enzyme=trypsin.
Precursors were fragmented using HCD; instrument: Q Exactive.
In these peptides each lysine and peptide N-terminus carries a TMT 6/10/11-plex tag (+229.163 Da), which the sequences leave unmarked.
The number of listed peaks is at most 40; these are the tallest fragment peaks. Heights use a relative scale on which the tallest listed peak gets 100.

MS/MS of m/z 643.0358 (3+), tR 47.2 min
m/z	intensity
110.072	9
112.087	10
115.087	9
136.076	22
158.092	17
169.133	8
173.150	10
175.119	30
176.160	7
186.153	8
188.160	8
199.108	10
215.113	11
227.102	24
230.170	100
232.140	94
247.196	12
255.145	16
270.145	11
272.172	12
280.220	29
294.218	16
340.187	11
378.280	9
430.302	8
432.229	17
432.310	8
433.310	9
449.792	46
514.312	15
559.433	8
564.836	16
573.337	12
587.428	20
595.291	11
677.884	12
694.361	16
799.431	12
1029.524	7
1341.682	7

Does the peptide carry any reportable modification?
The answer is no.

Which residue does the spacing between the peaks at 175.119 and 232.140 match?
Observed 57.021, residue mass 57.021, matched to glycine (G).

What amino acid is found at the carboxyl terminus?
Arginine, i.e. R.

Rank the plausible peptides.
KPVDETPELLDGR
ID confidence: high, 99%
Lower-ranked matches: n/a

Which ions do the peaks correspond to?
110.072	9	unassigned
112.087	10	imm R-NH3
115.087	9	unassigned
136.076	22	unassigned
158.092	17	y1-NH3
169.133	8	unassigned
173.150	10	unassigned
175.119	30	y1
176.160	7	unassigned
186.153	8	unassigned
188.160	8	unassigned
199.108	10	internal TP
215.113	11	y2-NH3
227.102	24	internal PE
230.170	100	intact tag
232.140	94	y2
247.196	12	unassigned
255.145	16	unassigned
270.145	11	unassigned
272.172	12	unassigned
280.220	29	unassigned
294.218	16	b1++
340.187	11	internal PEL
378.280	9	unassigned
430.302	8	unassigned
432.229	17	unassigned
432.310	8	unassigned
433.310	9	unassigned
449.792	46	b4++
514.312	15	b5++
559.433	8	a1
564.836	16	b6++
573.337	12	y5
587.428	20	b1
595.291	11	unassigned
677.884	12	b8++
694.361	16	unassigned
799.431	12	y7
1029.524	7	y9
1341.682	7	unassigned

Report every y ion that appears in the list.
y1, y2, y5, y7 and y9.

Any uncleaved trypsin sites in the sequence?
Missed sites: 0.

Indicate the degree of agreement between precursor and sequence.
Against the calculated m/z of 643.0349, the error is +1.4 ppm.

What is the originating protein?
Transmembrane protein (KIW84_061411, A0A9D4W477, Pisum sativum), residues 653 to 665.